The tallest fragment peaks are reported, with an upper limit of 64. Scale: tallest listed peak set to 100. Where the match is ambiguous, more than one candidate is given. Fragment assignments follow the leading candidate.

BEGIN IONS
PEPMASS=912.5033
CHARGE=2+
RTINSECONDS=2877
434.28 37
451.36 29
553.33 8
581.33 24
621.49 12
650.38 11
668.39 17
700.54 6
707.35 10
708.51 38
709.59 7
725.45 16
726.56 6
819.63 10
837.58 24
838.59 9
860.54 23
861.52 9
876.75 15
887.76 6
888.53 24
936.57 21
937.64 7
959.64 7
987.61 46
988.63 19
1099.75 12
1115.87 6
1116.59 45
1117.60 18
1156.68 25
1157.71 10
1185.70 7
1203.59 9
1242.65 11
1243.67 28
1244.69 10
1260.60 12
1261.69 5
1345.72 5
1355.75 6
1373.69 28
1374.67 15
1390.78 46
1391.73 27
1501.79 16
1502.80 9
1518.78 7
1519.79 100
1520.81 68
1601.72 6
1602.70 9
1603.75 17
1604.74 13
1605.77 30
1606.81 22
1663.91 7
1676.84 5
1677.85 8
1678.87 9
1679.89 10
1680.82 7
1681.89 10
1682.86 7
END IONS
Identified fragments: 451.36 (y1), 621.49 (y3), 708.51 (y4), 837.58 (y5), 936.57 (y6), 1099.75 (y7), 1156.68 (y8), 1243.67 (y9), 1390.78 (y10), 434.28 (b1), 581.33 (b2), 668.39 (b3), 725.45 (b4), 888.53 (b5), 987.61 (b6), 1116.59 (b7), 1203.59 (b8), 1260.60 (b9), 1373.69 (b10), 650.38 (b3-H2O), 707.35 (b4-H2O), 1185.70 (b8-H2O), 1242.65 (b9-H2O), 1355.75 (b10-H2O), 553.33 (a2), 959.64 (a6), 1345.72 (a10), 709.59 (y4 M+1), 726.56 (b4 M+1), 838.59 (y5 M+1), 937.64 (y6 M+1), 988.63 (b6 M+1), 1117.60 (b7 M+1), 1157.71 (y8 M+1), 1244.69 (y9 M+1), 1261.69 (b9 M+1), 1374.67 (b10 M+1), 1391.73 (y10 M+1)
Assignment: (+304.21)-EFSGYVESGLK(+304.21)
Chance of being right: 0.99
Elemental formula: C69[13C]14H130N18[15N]2O25 | Theoretical neutral mass: 1822.9926 Da | Error: -0.3 ppm | Matched intensity: 61% | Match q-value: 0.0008

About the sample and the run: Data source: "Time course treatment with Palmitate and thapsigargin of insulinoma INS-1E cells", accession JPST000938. Source species: Rattus rattus. Sample conditions: material: INS-1E insulinoma cells; strain: INS-1E. Peptides were produced with trypsin as the protease. Acquired on LTQ Orbitrap Velos with CID. Fragment m/z values are accurate only to about 0.5.